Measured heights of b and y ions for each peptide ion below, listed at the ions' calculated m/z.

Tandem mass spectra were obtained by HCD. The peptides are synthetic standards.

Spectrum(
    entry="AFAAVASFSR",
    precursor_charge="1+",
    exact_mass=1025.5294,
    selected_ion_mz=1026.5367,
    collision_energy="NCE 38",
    mz=[175.119, 219.113, 262.151, 290.150, 361.187, 409.219, 460.255, 496.251, 531.293, 567.289, 618.325, 666.357, 737.394, 808.431],
    intensity=[21, 40, 6, 100, 54, 4, 12, 5, 3, 5, 1, 2, 2, 2],
    ann=["y1", "b2", "y2", "b3", "b4", "y3", "b5", "y4", "b6", "y5", "b7", "y6", "y7", "y8"]
)

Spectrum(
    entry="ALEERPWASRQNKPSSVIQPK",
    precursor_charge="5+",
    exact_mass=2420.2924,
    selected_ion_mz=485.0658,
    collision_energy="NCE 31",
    mz=[147.113, 185.128, 244.166, 300.161, 372.224, 428.250, 477.246, 480.244, 485.308, 513.958, 522.943, 599.315, 608.336, 671.409, 703.383, 746.398, 758.441, 783.910, 855.493],
    intensity=[25, 42, 100, 4, 7, 56, 4, 3, 29, 5, 8, 4, 12, 27, 7, 7, 26, 4, 20],
    ann=["y1", "b2", "y2", "b5^2", "y3", "y8^2", "b8^2", "b12^3", "y4", "y14^3", "b13^3", "b5", "y16^3", "y6", "y18^3", "y19^3", "y7", "b13^2", "y8"]
)

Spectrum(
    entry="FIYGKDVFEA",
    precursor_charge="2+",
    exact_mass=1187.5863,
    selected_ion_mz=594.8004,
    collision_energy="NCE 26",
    mz=[219.098, 261.160, 366.166, 412.221, 424.223, 464.724, 465.234, 481.245, 485.755, 521.266, 550.277, 580.261, 609.340, 708.356, 724.366, 765.378, 823.435, 928.441, 970.503, 1041.525, 1099.546],
    intensity=[6, 39, 3, 1, 2, 2, 2, 1, 1, 1, 2, 1, 1, 3, 3, 17, 15, 100, 17, 4, 3],
    ann=["y2", "b2", "y3", "b7^2", "b3", "y8^2", "y4", "b4", "b8^2", "y9^2", "b9^2", "y5", "b5", "y6", "b6", "y7", "b7", "y8", "b8", "y9", "b9"]
)

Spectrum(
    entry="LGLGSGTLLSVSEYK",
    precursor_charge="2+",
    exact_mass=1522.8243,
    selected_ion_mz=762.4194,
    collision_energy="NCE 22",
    mz=[147.113, 171.113, 284.197, 310.176, 341.218, 428.250, 439.219, 485.272, 526.251, 586.320, 592.314, 620.825, 625.319, 677.367, 699.404, 705.877, 712.351, 812.488, 825.435, 899.520, 938.519, 998.588, 1039.567, 1085.620, 1096.589, 1183.620, 1214.663, 1240.642, 1353.726, 1377.726, 1410.747],
    intensity=[13, 13, 25, 33, 23, 22, 13, 8, 52, 11, 3, 18, 20, 90, 31, 37, 99, 31, 82, 7, 47, 11, 33, 6, 76, 50, 11, 100, 7, 5, 8],
    ann=["y1", "b2", "b3", "y2", "b4", "b5", "y3", "b6", "y4", "b7", "y11^2", "y12^2", "y5", "y13^2", "b8", "y14^2", "y6", "b9", "y7", "b10", "y8", "b11", "y9", "b12", "y10", "y11", "b13", "y12", "y13", "b14", "y14"]
)

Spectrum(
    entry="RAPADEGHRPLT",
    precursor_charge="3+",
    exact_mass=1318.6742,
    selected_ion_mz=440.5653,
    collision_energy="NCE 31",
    mz=[120.066, 163.103, 228.146, 312.185, 330.202, 340.696, 396.235, 405.217, 417.696, 486.303, 495.747, 511.262, 544.273, 546.775, 600.815, 623.362, 640.305, 680.384, 697.326, 809.426],
    intensity=[7, 8, 22, 27, 6, 21, 26, 9, 6, 26, 26, 100, 6, 4, 7, 19, 11, 30, 23, 6],
    ann=["y1", "b3^2", "b2", "y5^2", "y3", "y6^2", "b4", "y7^2", "b8^2", "y4", "b9^2", "b5", "b10^2", "y10^2", "b11^2", "y5", "b6", "y6", "b7", "y7"]
)